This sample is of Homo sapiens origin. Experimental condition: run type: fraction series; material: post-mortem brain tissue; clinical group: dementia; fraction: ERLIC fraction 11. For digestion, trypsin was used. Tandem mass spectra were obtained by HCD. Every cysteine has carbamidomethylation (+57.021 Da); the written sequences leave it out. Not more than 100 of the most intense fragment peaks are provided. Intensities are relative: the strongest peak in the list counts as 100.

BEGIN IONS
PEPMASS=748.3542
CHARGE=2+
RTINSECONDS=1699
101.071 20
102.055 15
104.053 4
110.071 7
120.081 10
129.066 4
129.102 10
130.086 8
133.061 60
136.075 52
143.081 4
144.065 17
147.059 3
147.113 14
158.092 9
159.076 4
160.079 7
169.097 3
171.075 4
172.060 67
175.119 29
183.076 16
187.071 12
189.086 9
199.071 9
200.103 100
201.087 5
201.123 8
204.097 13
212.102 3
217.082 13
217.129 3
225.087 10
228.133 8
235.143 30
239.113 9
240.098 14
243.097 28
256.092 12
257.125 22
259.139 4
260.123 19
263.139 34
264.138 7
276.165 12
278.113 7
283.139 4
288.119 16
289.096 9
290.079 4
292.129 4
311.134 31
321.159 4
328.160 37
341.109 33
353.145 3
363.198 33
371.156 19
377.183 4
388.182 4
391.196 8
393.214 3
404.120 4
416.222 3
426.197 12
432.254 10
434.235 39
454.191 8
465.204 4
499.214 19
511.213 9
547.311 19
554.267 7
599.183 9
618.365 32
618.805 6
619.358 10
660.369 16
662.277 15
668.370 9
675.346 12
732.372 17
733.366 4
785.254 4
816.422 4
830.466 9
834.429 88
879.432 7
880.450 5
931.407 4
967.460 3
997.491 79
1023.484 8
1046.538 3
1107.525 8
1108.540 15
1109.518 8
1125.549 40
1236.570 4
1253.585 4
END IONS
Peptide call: (ac)-EAQQYSEALASTR [very high, 99%]
Molecular formula: C62H98N18O25
Share of listed intensity explained: 56%
Cleavages seen: 9 of 12
Protein's organism: Homo sapiens
Neutral mass: 1494.694 Da
Ion assignments: 200.103 is internal AQ, 834.429 is y8+, 997.491 is y9+, 172.060 is b1+, 136.075 is imm Y, 1125.549 is y10+, 434.235 is y4+, 328.160 is internal AQQ, 363.198 is y3+, 175.119 is y1+, 243.097 is b2+, 257.125 is internal QQ, 101.071 is imm Q, 260.123 is internal AST, 371.156 is b3+, 499.214 is b4+, 144.065 is a1+, 183.076 is internal EA-H2O, 288.119 is internal SEA, 102.055 is imm E, 662.277 is b5+, 217.082 is internal SE, 276.165 is y2+, 225.087 is b2-H2O+, 158.092 is y1-NH3+, 189.086 is internal ST, 199.071 is internal SE-H2O, 201.087 is internal EA, 816.422 is y8-H2O+, 171.075 is internal ST-H2O, 159.076 is internal AS, 259.139 is y2-NH3+, 292.129 is internal QY, 416.222 is y4-H2O+, 353.145 is b3-H2O+